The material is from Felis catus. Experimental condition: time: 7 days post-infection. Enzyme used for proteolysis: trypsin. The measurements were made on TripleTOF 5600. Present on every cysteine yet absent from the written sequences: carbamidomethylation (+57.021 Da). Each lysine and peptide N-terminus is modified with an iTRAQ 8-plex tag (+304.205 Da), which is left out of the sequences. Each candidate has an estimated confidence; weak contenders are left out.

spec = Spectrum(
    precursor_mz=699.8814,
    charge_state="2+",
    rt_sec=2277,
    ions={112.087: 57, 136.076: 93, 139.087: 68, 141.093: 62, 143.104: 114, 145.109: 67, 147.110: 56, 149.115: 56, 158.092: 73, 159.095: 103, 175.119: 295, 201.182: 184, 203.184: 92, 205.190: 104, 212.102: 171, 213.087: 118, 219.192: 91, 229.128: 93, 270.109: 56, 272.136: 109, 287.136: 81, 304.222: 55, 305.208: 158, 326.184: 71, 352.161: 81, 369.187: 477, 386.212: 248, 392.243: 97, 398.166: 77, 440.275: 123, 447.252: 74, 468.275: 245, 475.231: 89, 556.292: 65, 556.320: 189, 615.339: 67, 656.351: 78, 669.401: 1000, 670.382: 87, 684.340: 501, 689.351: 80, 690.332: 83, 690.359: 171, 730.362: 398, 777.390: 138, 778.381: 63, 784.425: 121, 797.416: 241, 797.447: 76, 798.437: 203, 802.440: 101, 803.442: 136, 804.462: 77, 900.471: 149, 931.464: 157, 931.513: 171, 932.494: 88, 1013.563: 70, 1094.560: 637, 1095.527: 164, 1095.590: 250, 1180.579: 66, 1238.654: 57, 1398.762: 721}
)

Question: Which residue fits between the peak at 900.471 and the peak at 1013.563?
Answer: The residue matching the gap of 113.092 is leucine or isoleucine (L/I), residue mass 113.084.

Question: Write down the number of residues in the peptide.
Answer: It has 9 residues.

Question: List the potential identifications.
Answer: {"YFDLGLPNR": "high"}

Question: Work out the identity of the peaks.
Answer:
- 175.119: y1
- 386.212: y3
- 556.320: y5
- 669.401: y6
- 784.425: y7
- 931.513: y8
- 468.275: b1
- 615.339: b2
- 730.362: b3
- 900.471: b5
- 1013.563: b6
- 158.092: y1-NH3
- 272.136: y2-NH3
- 369.187: y3-NH3
- 440.275: a1
- 1398.762: precursor
- 112.087: imm R-NH3
- 136.076: imm Y

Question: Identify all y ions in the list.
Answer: y1, y3, y5, y6, y7 and y8.